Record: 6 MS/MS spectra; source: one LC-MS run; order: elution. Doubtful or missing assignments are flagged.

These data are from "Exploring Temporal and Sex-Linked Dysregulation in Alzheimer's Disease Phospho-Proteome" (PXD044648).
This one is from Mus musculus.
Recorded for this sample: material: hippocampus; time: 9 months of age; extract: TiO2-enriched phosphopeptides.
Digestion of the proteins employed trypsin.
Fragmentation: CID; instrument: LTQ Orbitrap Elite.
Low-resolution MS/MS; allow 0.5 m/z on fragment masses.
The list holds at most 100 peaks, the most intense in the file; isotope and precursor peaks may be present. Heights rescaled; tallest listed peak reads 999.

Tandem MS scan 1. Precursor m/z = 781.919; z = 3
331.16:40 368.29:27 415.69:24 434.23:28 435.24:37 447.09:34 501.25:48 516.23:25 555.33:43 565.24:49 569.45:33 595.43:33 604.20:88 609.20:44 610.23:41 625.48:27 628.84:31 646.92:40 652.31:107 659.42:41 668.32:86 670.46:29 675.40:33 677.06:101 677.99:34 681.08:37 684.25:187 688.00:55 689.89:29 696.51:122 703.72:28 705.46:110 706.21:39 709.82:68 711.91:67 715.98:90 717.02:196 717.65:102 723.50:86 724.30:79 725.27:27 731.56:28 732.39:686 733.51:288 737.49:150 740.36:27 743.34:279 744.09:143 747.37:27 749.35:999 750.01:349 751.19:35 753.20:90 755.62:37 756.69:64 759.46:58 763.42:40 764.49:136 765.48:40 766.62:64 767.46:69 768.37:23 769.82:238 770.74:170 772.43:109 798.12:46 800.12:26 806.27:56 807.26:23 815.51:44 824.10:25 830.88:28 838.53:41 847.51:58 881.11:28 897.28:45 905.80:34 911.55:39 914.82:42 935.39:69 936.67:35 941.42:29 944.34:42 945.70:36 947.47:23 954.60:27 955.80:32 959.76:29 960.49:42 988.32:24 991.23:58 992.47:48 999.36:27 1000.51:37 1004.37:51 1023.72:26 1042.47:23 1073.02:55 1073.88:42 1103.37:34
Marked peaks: y5+ at 565.24, y6+ +S at 652.31, y7+ +D at 767.46, y13++ at 705.46, y14++ +E at 769.82, b7+ at 806.27, b8+ +E at 935.39, b12-H2O++ at 668.32, b14-H3PO4++ at 740.36, b17-H3PO4++ at 905.80, b6+ or b12++ at 677.06, precursor-H3PO4+++ at 749.35, y7+ isotope at 768.37, b7+ isotope at 807.26
Peptide call: AEGHS[+79.9663]DEESDSEGS[+79.9663]DSESSSR (tentative, 40%); alternatively AEGHS[+79.9663]DEESDS[+79.9663]EGSDSESSSR (tentative, 40%); alternatively AEGHS[+79.9663]DEES[+79.9663]DSEGSDSESSSR (doubtful, 10%)
Localization is not certain.

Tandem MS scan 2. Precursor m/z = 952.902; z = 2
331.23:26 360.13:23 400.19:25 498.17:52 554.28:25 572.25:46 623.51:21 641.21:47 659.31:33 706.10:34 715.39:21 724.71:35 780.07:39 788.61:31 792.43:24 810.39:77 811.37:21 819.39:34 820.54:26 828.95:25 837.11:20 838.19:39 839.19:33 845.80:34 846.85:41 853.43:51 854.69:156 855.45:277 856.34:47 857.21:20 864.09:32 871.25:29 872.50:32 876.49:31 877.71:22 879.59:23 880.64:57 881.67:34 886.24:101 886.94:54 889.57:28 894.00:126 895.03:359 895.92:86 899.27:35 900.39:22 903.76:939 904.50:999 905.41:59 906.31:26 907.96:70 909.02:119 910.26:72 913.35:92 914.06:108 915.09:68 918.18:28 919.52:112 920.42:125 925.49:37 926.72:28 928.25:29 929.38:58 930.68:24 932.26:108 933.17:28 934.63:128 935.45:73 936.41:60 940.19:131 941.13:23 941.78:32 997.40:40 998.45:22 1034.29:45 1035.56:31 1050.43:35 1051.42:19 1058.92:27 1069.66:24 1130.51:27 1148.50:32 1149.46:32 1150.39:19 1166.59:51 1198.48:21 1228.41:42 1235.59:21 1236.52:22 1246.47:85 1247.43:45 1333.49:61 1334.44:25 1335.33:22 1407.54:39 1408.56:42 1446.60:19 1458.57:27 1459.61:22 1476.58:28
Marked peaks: y3+ +PSK at 331.23, y4+ +S[+79.9663] at 498.17, y7+ +PSK at 810.39, y11+ at 1246.47, y12+ +S at 1333.49, y13+ +L at 1446.60, b3+ +TEE at 360.13, b5+ +VL at 572.25, b6+ +S at 659.31, b13+ at 1407.54, y4-H3PO4+ at 400.19, y7-H2O+ at 792.43, y10-H3PO4+ at 1051.42, y11-H3PO4+ at 1148.50, y11-H2O+ at 1228.41, y12-H3PO4+ at 1235.59, b5-H2O+ at 554.28, b10-H3PO4+ at 997.40, b14-H3PO4+ at 1476.58, precursor-H3PO4++ at 903.76, y7+ isotope at 811.37, b10-H3PO4+ isotope at 998.45, y11+ isotope at 1247.43, y12+ isotope at 1334.44, b13+ isotope at 1408.56
Peptide call: TEEVLSPDGS[+79.9663]PSKS[+79.9663]PSK (leaning, 80%); alternatively TEEVLSPDGSPS[+79.9663]KS[+79.9663]PSK (doubtful, 10%)
Localization is not certain.

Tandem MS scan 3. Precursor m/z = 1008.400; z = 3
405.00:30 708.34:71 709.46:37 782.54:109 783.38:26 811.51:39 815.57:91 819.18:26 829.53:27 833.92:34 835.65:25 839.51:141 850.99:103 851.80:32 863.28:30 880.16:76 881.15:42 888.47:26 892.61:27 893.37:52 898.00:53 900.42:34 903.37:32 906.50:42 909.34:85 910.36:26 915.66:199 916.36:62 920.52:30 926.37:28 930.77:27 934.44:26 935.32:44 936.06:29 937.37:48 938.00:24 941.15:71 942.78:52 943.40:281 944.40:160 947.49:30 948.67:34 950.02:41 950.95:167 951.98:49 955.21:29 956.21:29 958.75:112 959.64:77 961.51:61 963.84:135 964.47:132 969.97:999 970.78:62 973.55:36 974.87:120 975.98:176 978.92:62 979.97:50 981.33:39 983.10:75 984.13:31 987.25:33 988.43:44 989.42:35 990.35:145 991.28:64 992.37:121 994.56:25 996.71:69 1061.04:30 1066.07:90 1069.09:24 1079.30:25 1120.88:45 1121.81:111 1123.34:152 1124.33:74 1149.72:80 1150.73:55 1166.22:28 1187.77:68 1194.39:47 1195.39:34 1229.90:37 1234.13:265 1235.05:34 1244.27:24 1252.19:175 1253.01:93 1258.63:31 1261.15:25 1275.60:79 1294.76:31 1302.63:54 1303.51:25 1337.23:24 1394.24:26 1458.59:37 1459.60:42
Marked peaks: y9+ at 1123.34, y10+ +A at 1194.39, b8+ at 900.42, b14++ at 815.57, b15++ +A at 850.99, b16++ +E at 915.66, b17++ +A at 950.95, b19++ +TE at 1066.07, b22++ +DQE at 1252.19, b18-H2O++ at 992.37, b24-H3PO4++ at 1337.23, precursor-H3PO4+++ at 975.98, y9+ isotope at 1124.33, y10+ isotope at 1195.39
Peptide call: SEEKPETVEEEDRAAEATEDQETS[+79.9663]M[+15.9949]S (leaning, 65%); alternatively SEEKPETVEEEDRAAEATEDQETSM[+15.9949]S[+79.9663] (doubtful, 20%); alternatively SEEKPETVEEEDRAAEATEDQET[+79.9663]SM[+15.9949]S (doubtful, 10%)
Localization is not certain.

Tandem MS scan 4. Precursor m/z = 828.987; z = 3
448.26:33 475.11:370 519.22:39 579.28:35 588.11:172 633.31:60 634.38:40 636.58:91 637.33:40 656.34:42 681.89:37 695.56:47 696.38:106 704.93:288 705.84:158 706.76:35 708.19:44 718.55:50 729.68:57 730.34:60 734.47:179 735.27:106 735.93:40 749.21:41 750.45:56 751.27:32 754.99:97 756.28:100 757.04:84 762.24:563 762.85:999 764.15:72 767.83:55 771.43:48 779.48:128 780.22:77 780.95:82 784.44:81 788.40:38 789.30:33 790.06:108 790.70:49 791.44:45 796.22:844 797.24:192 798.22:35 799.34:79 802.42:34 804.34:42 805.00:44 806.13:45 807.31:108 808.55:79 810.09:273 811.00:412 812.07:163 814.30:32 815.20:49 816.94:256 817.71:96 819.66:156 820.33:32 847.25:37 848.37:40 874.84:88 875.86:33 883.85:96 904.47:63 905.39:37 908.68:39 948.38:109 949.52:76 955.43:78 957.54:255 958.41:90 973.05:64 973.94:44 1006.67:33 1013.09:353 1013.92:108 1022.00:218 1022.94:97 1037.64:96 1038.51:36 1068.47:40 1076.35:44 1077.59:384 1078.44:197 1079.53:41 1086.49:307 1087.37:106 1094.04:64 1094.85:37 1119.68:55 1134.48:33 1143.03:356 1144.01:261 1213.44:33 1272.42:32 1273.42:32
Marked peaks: y10+ at 1272.42, y10++ at 636.58, y12++ +VH at 754.99, y13++ +E at 819.66, y14++ +E at 883.85, y15++ +M[+15.9949] at 957.54, y16++ +E at 1022.00, y17++ +E at 1086.49, y18++ +L at 1143.03, b7+ at 848.37, b9+ +EV at 1076.35, b10+ +H at 1213.44, y11-H2O++ at 696.38, y16-H2O++ at 1013.09, y17-H3PO4++ at 1037.64, y9++ or y10-H3PO4++ at 588.11, y17-H2O++ or y9-H3PO4+ at 1077.59, precursor-H3PO4+++ at 796.22, y10+ isotope at 1273.42
Peptide call: AELEEM[+15.9949]EEVHPS[+79.9663]DEEEEETK (fairly confident, 90%); alternatively AELEEM[+15.9949]EEVHPSDEEEEET[+79.9663]K (doubtful, 5%)
Localization is not certain.
Chemical formula: C97H150N23O49PS
Backbone bonds with an ion: 9 of 19

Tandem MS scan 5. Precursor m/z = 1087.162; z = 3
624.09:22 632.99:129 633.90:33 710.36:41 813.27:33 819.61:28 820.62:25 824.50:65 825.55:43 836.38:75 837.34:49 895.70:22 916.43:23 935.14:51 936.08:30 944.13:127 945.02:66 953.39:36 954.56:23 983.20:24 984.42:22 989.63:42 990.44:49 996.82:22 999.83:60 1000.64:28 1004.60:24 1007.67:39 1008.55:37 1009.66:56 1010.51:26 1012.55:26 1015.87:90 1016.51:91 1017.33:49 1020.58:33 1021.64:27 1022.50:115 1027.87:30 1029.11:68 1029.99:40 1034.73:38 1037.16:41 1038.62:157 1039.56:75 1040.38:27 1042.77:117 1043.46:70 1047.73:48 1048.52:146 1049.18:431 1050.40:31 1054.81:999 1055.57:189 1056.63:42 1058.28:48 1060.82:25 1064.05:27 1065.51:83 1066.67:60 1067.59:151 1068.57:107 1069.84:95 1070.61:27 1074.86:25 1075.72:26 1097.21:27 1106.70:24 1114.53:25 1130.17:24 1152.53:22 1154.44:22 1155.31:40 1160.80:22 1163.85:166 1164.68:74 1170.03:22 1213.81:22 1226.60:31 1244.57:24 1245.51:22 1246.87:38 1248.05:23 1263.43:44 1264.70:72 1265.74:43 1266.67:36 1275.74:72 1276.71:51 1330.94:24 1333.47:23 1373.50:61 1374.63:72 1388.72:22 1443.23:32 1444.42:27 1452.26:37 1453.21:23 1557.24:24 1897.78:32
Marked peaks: y7+ at 824.50, y11+ at 1264.70, y11++ at 632.99, y16++ at 944.13, y18++ +NE at 1065.51, y20++ +PV at 1163.85, y26+++ at 1015.87, b11+ at 1244.57, b12+ +E at 1373.50, y18-H3PO4++ at 1016.51, b8-H3PO4+ at 836.38, b17-H3PO4+ at 1897.78, b27+++ or b18-NH3++ at 1038.62, precursor-H3PO4+++ at 1054.81, y7+ isotope at 825.55, b8-H3PO4+ isotope at 837.34, b11+ isotope at 1245.51, y11+ isotope at 1265.74
Peptide call: ITNHEDGS[+79.9663]PVNEPNETT[+79.9663]PLTEPEKLPLK (leaning, 80%); alternatively ITNHEDGS[+79.9663]PVNEPNET[+79.9663]TPLTEPEKLPLK (doubtful, 15%)
Localization is not certain.

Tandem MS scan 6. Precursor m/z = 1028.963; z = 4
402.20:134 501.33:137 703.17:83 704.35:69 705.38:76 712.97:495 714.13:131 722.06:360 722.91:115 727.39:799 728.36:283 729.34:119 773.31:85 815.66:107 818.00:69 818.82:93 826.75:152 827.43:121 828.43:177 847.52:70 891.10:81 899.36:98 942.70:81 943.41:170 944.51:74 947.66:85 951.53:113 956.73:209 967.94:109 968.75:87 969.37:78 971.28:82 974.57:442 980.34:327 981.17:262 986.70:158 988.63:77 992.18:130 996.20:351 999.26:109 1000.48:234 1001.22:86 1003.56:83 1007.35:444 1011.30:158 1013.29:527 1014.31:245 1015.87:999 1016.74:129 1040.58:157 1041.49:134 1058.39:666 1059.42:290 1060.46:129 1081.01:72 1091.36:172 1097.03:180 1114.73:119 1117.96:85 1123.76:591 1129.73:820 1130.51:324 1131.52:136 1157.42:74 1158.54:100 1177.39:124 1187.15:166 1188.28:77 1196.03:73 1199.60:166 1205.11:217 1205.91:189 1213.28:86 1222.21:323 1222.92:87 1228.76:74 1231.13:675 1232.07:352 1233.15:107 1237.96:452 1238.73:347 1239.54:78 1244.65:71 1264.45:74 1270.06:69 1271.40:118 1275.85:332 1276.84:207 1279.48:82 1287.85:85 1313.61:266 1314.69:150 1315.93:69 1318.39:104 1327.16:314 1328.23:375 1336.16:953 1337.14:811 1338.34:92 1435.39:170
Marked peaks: y3+ +LNR at 402.20, y4+ +V at 501.33, y6+ +PE at 727.39, y7+ +T at 828.43, y8+ +D at 943.41, y9+ +D at 1058.39, y11+ +SV at 1244.65, y19++ at 1013.29, b6+ at 712.97, b23++ at 1231.13, b24++ +P at 1279.48, b25++ +L at 1336.16, b27++ +PT at 1435.39, b32+++ at 1129.73, b35+++ +PEV at 1237.96, b36+++ +L at 1275.85, b9-H3PO4+ at 971.28, b25-H2O++ at 1327.16, b6+ isotope at 714.13, y6+ isotope at 728.36, y8+ isotope at 944.51, y9+ isotope at 1059.42
Peptide call: ESES[+79.9663]EAKLDGETASDSESRAETAPLPTSVDDTPEVLNR (doubtful, 35%); alternatively ES[+79.9663]ESEAKLDGETASDSESRAETAPLPTSVDDTPEVLNR (doubtful, 35%); alternatively ESESEAKLDGETAS[+79.9663]DSESRAETAPLPTSVDDTPEVLNR (doubtful, 10%); alternatively ESESEAKLDGETASDSES[+79.9663]RAETAPLPTSVDDTPEVLNR (doubtful, 5%)
Localization is not certain.